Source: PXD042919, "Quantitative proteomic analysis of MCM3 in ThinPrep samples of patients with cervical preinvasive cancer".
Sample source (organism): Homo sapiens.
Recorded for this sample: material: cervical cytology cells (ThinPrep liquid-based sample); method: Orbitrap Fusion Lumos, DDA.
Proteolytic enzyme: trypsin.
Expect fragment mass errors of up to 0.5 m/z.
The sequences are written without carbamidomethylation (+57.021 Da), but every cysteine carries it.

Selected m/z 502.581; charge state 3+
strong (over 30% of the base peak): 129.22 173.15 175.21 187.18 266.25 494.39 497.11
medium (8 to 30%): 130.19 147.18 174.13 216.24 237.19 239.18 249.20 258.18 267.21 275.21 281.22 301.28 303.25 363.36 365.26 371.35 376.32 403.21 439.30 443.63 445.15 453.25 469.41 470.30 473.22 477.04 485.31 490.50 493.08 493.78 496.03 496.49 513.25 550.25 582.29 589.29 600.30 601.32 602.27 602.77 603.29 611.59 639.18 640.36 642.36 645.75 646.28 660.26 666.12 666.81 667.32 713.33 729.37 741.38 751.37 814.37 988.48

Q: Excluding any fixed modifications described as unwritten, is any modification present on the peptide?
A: No.

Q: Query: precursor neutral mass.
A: 1504.721 Da = 3 × (m/z − 1.00728).

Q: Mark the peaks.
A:
mz,ion
175.21,y1
216.24,b2
275.21,a3
303.25,b3
376.32,y3
513.25,y4
600.30,y5
602.27,y11++
713.33,y6
988.48,y9

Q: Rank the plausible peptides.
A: SKSSQSSTLSHSNR
Confidence: 0.99
Runners-up: none

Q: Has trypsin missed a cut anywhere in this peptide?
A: It contains 1, located after K2.

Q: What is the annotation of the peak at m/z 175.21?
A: The peak at m/z 175.21 comes from y1, that is, the last residue (R), charge 1+.